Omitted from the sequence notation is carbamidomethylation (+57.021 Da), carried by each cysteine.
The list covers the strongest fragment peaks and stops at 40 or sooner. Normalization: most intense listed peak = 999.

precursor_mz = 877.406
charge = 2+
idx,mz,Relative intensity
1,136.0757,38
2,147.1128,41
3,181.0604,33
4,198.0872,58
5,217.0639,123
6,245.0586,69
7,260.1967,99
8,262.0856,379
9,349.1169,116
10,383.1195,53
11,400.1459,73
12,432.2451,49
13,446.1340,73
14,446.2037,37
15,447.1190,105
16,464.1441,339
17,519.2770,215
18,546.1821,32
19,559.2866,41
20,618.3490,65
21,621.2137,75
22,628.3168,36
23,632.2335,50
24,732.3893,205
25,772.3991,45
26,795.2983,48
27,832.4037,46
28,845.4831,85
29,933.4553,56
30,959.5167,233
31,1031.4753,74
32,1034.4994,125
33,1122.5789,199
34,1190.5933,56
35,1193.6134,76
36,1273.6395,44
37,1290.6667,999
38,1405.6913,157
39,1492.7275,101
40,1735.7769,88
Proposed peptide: M[Oxidation]NSDPAYNINVSGDIK
P(correct): 0.99
Modified residues: oxidation on M1
Formula: C73H116N20O28S
Calculated monoisotopic mass: 1752.7989 Da
Matched intensity: 81%
Backbone bonds with an ion: 12 of 15
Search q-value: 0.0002
Precursor neutral mass: 1752.797 Da
Residues the ladder does not order: M1-N2, N8-I9, G13-D14
Fragment ions:
1290.6667 y12+
262.0856 b2+
464.1441 b4+
959.5167 y9+
519.2770 y5+
732.3893 y7+
1122.5789 y10+
1405.6913 y13+
349.1169 b3+
447.1190 b4-NH3+
1492.7275 y14+
260.1967 y2+
1193.6134 y11+
400.1459 b4-CH4SO+
446.1340 b4-H2O+
245.0586 b2-NH3+
618.3490 y6+
198.0872 b2-CH4SO+
632.2335 b6+
432.2451 y4+
795.2983 b7+
1273.6395 y12-NH3+
147.1128 y1+
559.2866 internal PAYNI
136.0757 immonium Y
446.2037 internal PAYN

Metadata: organism=Arabidopsis thaliana. Sample conditions: strain: Col-0; material: root; treatment: biotin 150 µM, 1 h; extract: streptavidin pull-down of biotinylated proteins. For digestion, trypsin was used. Acquisition was done on Q Exactive HF. Peaks come from MaxQuant's processed lists, in which most multiply charged fragments are given as 1+.